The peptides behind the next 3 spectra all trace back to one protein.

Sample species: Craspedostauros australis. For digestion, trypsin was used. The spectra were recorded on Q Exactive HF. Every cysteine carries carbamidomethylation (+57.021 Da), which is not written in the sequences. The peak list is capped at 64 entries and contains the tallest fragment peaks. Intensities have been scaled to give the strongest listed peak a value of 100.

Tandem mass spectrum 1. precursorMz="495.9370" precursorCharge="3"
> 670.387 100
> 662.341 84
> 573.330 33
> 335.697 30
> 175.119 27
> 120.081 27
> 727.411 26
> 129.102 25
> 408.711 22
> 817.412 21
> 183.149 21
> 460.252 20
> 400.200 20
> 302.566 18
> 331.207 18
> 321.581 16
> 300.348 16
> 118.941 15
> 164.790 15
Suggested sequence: FRFPNPGPIEGVR [confident]
Fragment annotation: imm F = 120.081 | y1 = 175.119 | y3 = 331.207 | y6^2+ = 335.697 | b7-17^2+ = 400.200 | b7^2+ = 408.711 | y4 = 460.252 | y5 = 573.330 | b5 = 662.341 | y6 = 670.387 | y7 = 727.411

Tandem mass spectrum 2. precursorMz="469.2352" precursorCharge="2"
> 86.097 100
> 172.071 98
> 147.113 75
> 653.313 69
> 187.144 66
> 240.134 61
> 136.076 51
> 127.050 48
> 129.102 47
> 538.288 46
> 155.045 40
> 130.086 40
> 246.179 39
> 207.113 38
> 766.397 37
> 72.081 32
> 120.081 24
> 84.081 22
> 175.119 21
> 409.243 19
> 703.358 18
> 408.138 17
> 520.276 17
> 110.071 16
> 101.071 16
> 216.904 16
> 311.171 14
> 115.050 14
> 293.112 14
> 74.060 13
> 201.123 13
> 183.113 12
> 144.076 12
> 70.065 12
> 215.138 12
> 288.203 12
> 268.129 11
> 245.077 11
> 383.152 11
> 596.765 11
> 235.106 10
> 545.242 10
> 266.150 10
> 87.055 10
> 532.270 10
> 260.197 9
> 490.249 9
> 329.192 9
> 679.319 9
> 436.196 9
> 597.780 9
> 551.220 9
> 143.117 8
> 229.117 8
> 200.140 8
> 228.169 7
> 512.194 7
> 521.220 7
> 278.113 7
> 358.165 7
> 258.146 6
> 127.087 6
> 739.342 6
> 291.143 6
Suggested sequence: GNLDEYVK [confident]
Fragment annotation: imm V = 72.081 | imm K-17 = 84.081 | imm L/I = 86.097 | imm N = 87.055 | y1-18 = 129.102 | y1-17 = 130.086 | imm Y = 136.076 | a2 = 144.076 | y1 = 147.113 | b2-17 = 155.045 | b2 = 172.071 | internal LD-28 = 201.123 | y2-18 = 228.169 | internal LD = 229.117 | internal DE = 245.077 | y2 = 246.179 | b3-17 = 268.129 | internal EY = 293.112 | b4-17 = 383.152 | internal DEY = 408.138 | y3 = 409.243 | b5-17 = 512.194 | y4-18 = 520.276 | internal LDEY = 521.220 | y4 = 538.288 | y5 = 653.313 | y6 = 766.397

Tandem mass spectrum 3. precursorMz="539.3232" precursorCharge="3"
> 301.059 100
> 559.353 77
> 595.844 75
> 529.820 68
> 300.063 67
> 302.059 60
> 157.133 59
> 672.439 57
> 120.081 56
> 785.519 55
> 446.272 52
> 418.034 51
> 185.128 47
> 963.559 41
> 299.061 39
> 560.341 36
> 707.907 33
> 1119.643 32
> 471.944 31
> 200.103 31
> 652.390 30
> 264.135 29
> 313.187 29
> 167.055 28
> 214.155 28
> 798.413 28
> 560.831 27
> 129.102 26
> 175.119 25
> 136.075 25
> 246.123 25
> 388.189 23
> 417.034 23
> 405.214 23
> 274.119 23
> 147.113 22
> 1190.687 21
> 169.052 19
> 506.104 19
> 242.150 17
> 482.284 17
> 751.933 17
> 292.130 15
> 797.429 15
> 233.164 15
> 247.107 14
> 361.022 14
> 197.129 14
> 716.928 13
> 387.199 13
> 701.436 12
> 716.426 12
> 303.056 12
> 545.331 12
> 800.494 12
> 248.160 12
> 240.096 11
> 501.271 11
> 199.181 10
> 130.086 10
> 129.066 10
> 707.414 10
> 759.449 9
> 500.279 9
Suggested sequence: LAQLAGVYVRPLSTK [confident]
Fragment annotation: y1-18 = 129.102 | y1-17 = 130.086 | imm Y = 136.075 | y1 = 147.113 | a2 = 157.133 | b2 = 185.128 | internal LAG = 242.150 | y2 = 248.160 | b3 = 313.187 | y8^2+ = 482.284 | y5 = 545.331 | y11^2+ = 595.844 | y12^2+ = 652.390 | y6 = 701.436 | y13-18^2+ = 707.414 | y13-17^2+ = 707.907 | y13^2+ = 716.426 | y13^2+ iso1 = 716.928 | y14^2+ = 751.933 | y7 = 800.494 | y8 = 963.559 | y10 = 1119.643 | y11 = 1190.687

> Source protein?
ABC transporter domain-containing protein (CAUS1442_LOCUS6979, A0A7R9ZNJ1).

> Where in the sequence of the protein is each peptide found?
GNLDEYVK (66-73), FRFPNPGPIEGVR (91-103), LAQLAGVYVRPLSTK (304-318).

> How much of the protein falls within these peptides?
7%, that is 36 of 494 residues.